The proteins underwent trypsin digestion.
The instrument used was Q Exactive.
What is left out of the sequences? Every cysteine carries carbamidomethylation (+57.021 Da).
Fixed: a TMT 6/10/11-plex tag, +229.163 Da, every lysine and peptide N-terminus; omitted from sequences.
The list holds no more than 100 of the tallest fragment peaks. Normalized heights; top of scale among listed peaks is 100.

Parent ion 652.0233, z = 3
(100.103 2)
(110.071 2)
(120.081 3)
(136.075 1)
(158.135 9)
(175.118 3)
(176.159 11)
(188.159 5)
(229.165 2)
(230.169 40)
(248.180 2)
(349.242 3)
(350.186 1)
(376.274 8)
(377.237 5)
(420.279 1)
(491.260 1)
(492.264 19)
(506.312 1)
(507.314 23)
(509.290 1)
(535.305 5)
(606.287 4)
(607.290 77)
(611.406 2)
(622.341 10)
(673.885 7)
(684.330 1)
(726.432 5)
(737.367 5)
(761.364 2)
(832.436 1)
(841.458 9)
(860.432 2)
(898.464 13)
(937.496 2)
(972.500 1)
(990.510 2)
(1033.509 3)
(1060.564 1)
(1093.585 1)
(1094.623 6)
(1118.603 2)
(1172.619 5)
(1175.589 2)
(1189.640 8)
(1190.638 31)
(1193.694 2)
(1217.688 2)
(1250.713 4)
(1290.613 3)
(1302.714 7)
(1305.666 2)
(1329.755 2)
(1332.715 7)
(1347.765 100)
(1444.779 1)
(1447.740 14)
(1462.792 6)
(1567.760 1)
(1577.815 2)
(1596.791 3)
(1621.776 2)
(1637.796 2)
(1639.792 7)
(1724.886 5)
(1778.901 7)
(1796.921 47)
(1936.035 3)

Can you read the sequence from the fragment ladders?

Precursor m/z = 652.0233, charge = 3+, neutral mass = 1953.048 Da.

y ladder, starting at 19.018 for water plus a proton, read from the C-terminus:
y1 376.274: +357.256 = K(+229.16)
y2 507.314: +131.040 = M
y3 622.341: +115.027 = D
y4 737.367: +115.026 = D
y5 1094.623: +357.256 = K(+229.16)
y6 1193.694: +99.071 = V
y7 1250.713: +57.019 = G
y8 1347.765: +97.052 = P
y9 1462.792: +115.027 = D
y10 1577.815: +115.023 = D
The gap from the last y ion to the whole peptide (MH+) is 376.24, which corresponds to F with the terminal +229.16

Stepping through the b ions from the N-terminus, beginning from a proton (1.007):
b1 377.237: +376.230 = F with the terminal +229.16
b2 492.264: +115.027 = D
b3 607.290: +115.026 = D
b5 761.364: +154.074 = a gap consistent with G + P
b6 860.432: +99.068 = V
b7 1217.688: +357.256 = K(+229.16)
b8 1332.715: +115.027 = D
b9 1447.740: +115.025 = D
Mass difference, last b ion to MH+ minus H2O: 488.30 = a gap consistent with K(+229.16) + M

The matched peptide is FDDPGVKDDMK, calculated mass 1953.049 Da.

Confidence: almost certain
Fragment assignments: y_8 (1347.765), b_3 (607.290), cleaved tag (230.169), y_2 (507.314), b_2 (492.264), b_9 (1447.740), y_3 (622.341), internal PGVKDD (841.458), y_1 (376.274), b_8 (1332.715), y_9 (1462.792), y_5 (1094.623), b_1 (377.237), y_4 (737.367), internal PGVKD (726.432), y_7 (1250.713), a_1 (349.242), immonium F (120.081), b_7 (1217.688), b_5 (761.364), y_10 (1577.815), y_6 (1193.694), y_8-H2O (1329.755), b_6 (860.432), internal PGVK (611.406), a_6 (832.436), y_9-H2O (1444.779)